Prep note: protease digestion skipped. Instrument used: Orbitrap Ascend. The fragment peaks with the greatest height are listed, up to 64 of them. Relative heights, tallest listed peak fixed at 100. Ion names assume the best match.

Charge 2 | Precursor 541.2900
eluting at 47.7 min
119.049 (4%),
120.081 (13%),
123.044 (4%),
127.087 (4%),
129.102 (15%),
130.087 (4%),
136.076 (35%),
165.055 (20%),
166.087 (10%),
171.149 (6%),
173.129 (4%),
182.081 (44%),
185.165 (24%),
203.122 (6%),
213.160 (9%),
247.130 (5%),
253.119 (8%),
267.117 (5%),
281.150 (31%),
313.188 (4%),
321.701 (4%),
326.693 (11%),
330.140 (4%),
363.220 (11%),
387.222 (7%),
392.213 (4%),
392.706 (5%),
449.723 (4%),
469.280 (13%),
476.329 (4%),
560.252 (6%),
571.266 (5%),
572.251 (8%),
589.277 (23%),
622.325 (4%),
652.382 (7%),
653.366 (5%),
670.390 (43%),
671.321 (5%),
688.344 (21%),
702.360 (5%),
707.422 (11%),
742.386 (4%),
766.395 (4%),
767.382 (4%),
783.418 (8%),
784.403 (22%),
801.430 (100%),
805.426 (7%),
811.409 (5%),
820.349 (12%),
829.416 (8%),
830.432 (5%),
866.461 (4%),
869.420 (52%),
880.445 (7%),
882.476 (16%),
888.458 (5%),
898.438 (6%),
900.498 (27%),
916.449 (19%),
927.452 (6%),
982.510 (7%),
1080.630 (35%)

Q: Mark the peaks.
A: [(182.081, "y1 +Y"), (281.150, "y2 +V"), (869.420, "y7"), (982.510, "y8 +L"), (213.160, "b2 +VL"), (670.390, "b6"), (801.430, "b7 +M"), (900.498, "b8 +V"), (652.382, "b6-18"), (653.366, "b6-17"), (326.693, "b6-18^2+"), (783.418, "b7-18"), (784.403, "b7-17"), (392.213, "b7-18^2+"), (392.706, "b7-17^2+"), (185.165, "a2"), (330.140, "internal NNT"), (136.076, "imm. Y")]

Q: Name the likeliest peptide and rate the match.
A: VLKNNTMVY (confident, 99%)

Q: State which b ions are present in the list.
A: b2, b6, b7 and b8.

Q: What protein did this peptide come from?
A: Chaperone Ric-8B (RIC8B, Q9NVN3), residues 326 to 334.